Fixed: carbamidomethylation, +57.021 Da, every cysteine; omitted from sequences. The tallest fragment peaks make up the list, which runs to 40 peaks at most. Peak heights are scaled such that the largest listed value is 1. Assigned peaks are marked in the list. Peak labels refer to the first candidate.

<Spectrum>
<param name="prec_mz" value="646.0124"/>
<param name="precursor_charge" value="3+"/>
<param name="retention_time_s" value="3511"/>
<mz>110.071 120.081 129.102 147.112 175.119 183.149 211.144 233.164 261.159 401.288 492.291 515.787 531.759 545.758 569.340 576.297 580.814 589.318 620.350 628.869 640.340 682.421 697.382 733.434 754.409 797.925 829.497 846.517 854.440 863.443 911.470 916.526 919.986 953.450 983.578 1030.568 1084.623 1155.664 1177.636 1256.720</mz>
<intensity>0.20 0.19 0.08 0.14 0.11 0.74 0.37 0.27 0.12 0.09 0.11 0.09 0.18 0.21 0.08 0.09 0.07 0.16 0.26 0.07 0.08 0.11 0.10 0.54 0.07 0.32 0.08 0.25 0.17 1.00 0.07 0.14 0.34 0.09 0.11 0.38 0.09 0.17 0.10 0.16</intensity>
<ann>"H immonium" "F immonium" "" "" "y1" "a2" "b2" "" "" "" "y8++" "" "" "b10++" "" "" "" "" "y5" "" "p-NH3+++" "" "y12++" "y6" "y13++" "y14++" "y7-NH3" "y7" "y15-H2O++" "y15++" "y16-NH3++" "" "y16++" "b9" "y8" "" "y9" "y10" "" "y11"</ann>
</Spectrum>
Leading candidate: PIMSNHTATHILNFALR, high
Modifications: none | Molecular formula: C86H138N26O23S | Error: +0.3 ppm | Share of listed intensity explained: 73% | Cleavages seen: 13 of 16 | From protein: Alanine--tRNA ligase, cytoplasmic (AARS1, P49588) | Residues: 600-616 | Observed mass: 1935.015 Da | Order not shown by the fragments: N13-L16

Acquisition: Taxon: Homo sapiens. The sample was digested using trypsin. Fragmentation was carried out by HCD.